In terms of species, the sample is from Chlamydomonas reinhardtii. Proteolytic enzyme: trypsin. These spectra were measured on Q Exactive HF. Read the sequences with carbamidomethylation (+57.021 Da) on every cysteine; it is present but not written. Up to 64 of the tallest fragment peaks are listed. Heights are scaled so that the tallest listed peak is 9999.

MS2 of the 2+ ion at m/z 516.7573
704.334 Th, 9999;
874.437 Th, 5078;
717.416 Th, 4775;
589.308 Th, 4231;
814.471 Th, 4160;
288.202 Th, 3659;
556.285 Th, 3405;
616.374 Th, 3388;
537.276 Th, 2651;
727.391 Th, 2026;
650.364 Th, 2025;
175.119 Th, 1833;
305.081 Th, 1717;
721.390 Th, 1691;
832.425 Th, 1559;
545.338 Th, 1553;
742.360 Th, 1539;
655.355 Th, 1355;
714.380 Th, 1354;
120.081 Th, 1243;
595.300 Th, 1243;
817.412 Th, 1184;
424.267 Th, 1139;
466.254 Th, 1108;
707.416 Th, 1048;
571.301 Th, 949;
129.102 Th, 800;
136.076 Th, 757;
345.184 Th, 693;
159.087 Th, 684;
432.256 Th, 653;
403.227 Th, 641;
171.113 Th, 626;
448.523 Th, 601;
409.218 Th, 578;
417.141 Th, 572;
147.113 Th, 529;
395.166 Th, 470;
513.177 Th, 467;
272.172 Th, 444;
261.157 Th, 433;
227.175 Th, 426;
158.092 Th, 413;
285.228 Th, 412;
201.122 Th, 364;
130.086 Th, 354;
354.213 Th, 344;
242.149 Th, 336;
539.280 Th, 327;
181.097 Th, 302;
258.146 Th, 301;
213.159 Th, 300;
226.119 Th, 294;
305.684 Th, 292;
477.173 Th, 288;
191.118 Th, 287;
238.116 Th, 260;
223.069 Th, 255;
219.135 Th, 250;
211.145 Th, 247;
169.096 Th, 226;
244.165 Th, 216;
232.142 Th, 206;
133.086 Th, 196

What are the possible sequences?
ASGIDWDLR [0.99]

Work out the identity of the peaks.
ion	m/z
y5	704.334
y7	874.437
y4	589.308
y2	288.202
y1	175.119
y6	817.412
y4-H2O	571.301
y3	403.227
y6++	409.218
internal DWD	417.141
y1-NH3	158.092
internal SGI	258.146

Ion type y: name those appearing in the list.
y1, y2, y3, y4, y5, y6 and y7.

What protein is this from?
NADH dehydrogenase subunit 7 (CHLRE_09g405850v5, Q6V9A8), residues 299 to 307.